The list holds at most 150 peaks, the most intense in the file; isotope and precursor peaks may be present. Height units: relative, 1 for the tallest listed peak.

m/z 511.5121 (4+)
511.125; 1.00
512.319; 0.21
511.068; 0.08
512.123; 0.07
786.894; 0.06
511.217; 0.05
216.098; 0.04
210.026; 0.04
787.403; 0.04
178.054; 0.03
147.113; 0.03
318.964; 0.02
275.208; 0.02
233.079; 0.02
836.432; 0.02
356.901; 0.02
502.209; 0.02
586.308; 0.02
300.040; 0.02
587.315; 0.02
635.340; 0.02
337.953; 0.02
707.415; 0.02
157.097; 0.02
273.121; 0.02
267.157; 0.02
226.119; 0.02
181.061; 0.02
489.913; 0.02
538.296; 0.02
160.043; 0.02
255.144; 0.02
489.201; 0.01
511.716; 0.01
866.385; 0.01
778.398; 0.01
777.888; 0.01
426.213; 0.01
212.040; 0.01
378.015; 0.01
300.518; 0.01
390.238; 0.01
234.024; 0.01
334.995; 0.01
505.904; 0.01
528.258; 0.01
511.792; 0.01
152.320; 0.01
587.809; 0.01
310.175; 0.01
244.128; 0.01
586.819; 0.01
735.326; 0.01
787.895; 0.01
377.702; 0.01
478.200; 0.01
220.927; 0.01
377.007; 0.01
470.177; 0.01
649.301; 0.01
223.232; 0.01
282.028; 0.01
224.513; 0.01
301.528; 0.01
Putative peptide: SQGVVGSQQHDNVGLFDKK
Conf.: probable, 90%
Chemical formula: C87H139N27O30 | Calculated monoisotopic mass: 2042.0181 Da | Bonds covered: 9 of 18 | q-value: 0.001
Peak annotations: 786.894 [y14 2+]; 216.098 [b2]; 147.113 [y1]; 275.208 [y2]; 836.432 [y15 2+]; 707.415 [y6]; 273.121 [b3]; 226.119 [internal VGS-H2O]; 777.888 [y14-H2O 2+]; 390.238 [y3]; 244.128 [internal VGS]; 586.819 [y10 2+]

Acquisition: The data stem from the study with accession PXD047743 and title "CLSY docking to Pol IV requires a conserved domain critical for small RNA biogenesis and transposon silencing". Sampled organism(s): Arabidopsis thaliana. Flower tissue immunoprecipitation, methanol/ammonium acetate precipitation, reduction, alkylation, trypsin digestion; Easy-nanoLC-1000 coupled to Q-Exactive Plus, data-dependent acquisition, 160 min gradient. The sample: material: flowers, immunoprecipitated. Digestion protease: trypsin.